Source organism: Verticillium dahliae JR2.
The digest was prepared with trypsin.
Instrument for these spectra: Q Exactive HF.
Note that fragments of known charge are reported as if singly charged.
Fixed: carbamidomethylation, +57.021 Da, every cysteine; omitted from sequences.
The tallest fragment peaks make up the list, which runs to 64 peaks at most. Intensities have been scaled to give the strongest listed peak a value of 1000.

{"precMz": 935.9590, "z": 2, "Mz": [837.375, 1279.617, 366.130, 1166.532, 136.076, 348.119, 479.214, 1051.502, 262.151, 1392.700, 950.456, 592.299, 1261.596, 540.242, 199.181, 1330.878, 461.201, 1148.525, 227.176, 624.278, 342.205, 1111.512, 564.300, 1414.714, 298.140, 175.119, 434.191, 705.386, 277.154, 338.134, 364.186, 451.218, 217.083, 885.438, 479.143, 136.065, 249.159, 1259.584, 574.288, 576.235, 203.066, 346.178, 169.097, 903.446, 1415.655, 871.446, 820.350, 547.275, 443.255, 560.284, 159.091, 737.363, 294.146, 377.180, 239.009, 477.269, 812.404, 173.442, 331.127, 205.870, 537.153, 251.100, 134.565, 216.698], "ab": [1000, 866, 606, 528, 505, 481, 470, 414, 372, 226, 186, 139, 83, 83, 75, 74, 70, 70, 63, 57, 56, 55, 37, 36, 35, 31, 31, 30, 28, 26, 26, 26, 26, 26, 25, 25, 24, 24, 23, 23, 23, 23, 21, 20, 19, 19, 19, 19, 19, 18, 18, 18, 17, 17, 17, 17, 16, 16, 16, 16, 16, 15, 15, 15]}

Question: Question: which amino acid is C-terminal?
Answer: Arginine, symbol R.

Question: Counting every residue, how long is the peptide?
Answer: The peptide has 16 residues.

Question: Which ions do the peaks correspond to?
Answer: 837.375 [y7], 1279.617 [y11], 366.130 [b3], 1166.532 [y10], 136.076 [Imm-Y], 348.119 [b3-H2O], 479.214 [b4], 1051.502 [y9], 262.151 [y2], 1392.700 [y12], 950.456 [y8], 592.299 [b5], 1261.596 [y11-H2O], 540.242 [y4], 199.181 [internal LI-CO], 461.201 [b4-H2O], 1148.525 [y10-H2O], 227.176 [internal LI], 342.205 [internal ILD], 564.300 [a5], 298.140 [internal PAE], 175.119 [y1], 705.386 [b6], 277.154 [internal YL], 338.134 [a3], 364.186 [internal SYL], 451.218 [a4], 217.083 [internal DT], 249.159 [internal YL-CO], 574.288 [b5-H2O], 203.066 [b2], 346.178 [internal SYL-H2O], 169.097 [internal PA], 903.446 [b8-H2O], 820.350 [y7-NH3], 377.180 [y3], 477.269 [internal SYLI]

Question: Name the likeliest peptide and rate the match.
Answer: DSYLILDTLPAEYDSR
Estimated probability: 0.99
Other candidates: -

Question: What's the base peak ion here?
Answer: m/z 837.375, ion y7, the last 7 residues (PAEYDSR), charge 1+.

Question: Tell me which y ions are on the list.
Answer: y1, y2, y3, y4, y7, y8, y9, y10, y11 and y12.